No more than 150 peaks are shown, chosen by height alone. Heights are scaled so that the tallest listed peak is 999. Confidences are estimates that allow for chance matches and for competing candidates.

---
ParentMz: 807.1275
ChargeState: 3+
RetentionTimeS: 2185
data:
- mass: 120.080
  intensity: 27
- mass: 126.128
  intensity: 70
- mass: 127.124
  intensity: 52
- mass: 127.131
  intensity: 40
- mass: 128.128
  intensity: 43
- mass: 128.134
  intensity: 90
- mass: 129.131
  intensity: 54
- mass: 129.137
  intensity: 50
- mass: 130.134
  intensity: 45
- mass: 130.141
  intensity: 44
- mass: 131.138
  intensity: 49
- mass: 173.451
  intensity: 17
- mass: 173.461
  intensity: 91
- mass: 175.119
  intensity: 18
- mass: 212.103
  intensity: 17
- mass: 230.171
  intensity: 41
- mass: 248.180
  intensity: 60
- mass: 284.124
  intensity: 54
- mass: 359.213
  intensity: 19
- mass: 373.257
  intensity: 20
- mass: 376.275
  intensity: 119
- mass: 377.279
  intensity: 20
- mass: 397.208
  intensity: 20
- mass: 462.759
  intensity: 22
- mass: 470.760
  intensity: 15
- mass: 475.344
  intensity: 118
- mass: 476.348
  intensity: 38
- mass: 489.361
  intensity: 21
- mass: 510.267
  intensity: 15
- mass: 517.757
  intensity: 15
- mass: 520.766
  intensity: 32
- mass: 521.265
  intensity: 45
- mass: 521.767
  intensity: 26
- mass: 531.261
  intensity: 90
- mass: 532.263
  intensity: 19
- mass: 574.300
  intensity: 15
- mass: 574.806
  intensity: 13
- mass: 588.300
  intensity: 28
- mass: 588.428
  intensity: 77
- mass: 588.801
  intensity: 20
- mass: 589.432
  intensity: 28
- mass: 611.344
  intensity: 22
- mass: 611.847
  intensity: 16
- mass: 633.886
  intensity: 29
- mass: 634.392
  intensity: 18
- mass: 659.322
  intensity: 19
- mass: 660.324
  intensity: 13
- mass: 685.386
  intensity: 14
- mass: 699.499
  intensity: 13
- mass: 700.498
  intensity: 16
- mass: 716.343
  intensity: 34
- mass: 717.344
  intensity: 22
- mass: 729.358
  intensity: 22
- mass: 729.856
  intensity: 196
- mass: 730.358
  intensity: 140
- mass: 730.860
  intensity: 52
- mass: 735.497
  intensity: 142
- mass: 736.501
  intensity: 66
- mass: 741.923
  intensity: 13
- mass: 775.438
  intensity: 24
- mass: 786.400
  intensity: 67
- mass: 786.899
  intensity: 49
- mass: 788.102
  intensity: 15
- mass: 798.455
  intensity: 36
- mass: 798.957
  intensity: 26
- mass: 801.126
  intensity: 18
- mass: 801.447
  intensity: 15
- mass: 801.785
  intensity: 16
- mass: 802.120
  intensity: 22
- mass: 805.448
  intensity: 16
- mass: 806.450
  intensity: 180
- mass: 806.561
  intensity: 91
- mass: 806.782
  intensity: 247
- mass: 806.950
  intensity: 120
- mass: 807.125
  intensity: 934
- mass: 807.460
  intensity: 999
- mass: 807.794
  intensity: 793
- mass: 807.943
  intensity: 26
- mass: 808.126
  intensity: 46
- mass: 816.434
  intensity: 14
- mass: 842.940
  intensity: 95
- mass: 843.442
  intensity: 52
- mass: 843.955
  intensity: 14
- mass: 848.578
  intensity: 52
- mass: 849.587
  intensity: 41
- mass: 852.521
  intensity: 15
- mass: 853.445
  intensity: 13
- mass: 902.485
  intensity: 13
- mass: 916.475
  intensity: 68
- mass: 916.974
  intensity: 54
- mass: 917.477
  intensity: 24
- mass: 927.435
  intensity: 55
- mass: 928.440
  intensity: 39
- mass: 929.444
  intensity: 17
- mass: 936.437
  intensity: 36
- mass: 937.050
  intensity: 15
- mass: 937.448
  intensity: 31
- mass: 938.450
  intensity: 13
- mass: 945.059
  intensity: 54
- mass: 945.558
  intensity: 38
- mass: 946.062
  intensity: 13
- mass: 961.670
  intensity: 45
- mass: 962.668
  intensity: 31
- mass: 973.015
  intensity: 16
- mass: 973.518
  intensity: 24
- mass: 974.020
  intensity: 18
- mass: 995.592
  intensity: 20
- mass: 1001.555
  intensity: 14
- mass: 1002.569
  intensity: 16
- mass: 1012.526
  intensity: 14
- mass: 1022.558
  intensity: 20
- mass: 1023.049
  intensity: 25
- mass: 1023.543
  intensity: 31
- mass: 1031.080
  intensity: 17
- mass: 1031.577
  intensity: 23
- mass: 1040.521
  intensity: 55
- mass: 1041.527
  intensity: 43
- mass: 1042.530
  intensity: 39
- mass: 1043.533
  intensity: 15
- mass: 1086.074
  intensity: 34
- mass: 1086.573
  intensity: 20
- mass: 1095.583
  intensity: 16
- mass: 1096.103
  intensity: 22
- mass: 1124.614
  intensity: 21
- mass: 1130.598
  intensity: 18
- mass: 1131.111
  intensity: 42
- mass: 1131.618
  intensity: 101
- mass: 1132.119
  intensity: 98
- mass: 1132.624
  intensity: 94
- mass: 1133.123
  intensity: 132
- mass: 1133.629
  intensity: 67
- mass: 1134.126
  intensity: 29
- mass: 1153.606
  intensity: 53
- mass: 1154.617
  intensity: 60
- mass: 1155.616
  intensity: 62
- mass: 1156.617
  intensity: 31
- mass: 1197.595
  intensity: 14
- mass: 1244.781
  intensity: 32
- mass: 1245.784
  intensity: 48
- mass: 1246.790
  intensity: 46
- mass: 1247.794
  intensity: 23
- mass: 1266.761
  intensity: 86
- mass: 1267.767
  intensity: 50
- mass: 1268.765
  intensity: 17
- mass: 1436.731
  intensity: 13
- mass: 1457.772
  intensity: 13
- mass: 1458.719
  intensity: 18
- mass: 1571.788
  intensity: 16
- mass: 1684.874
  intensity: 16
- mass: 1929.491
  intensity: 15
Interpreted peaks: F immonium = 120.080, reporter = 126.128, reporter = 127.124, reporter = 127.131, reporter = 128.128, reporter = 128.134, reporter = 129.131, reporter = 129.137, reporter = 130.134, reporter = 130.141, reporter = 131.138, intact tag = 230.171, b1 = 359.213, y1 = 376.275, y1+i = 377.279, y2 = 475.344, y2+i = 476.348, b3 = 531.261, b3+i = 532.263, y3 = 588.428, y3+i = 589.432, y9²⁺ = 633.886, y9²⁺+i = 634.392, b4 = 659.322, b4+i = 660.324, b5 = 716.343, b5+i = 717.344, y4 = 735.497, y4+i = 736.501, p-H2O³⁺ = 801.126, p-NH3³⁺ = 801.447, p-NH3³⁺+i = 801.785, p-NH3³⁺+2i = 802.120, p³⁺ = 807.125, p³⁺+i = 807.460, p³⁺+2i = 807.794, p³⁺+3i = 808.126, y5 = 848.578, y5+i = 849.587, y13²⁺ = 852.521, b7 = 927.435, b7+i = 928.440, b7+2i = 929.444, y15²⁺ = 945.059, y15²⁺+i = 945.558, y15²⁺+2i = 946.062, y6 = 961.670, y6+i = 962.668, y16²⁺ = 1002.569, a8 = 1012.526, y17-NH3²⁺ = 1022.558, y17²⁺ = 1031.080, y17²⁺+i = 1031.577, b8 = 1040.521, b8+i = 1041.527, b8+2i = 1042.530, b8+3i = 1043.533, b9 = 1153.606, b9+i = 1154.617, b9+2i = 1155.616, b9+3i = 1156.617, y9 = 1266.761, y9+i = 1267.767, y9+2i = 1268.765, b12 = 1458.719, b13 = 1571.788, b14 = 1684.874
Top candidate: (+229.16)-EGDQGPNIIPADIIFIVK(+229.16) with a sodium ion in place of a proton (+21.982 Da); the site is not settled - good, 90%
Organism: Homo sapiens | Observed mass: 2418.361 Da

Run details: Organism: Homo sapiens. Experimental condition: material: sperm from semen; clinical group: normal. Protein digestion was performed with trypsin. The fragmentation method was HCD, and the measurements were made on Orbitrap Fusion.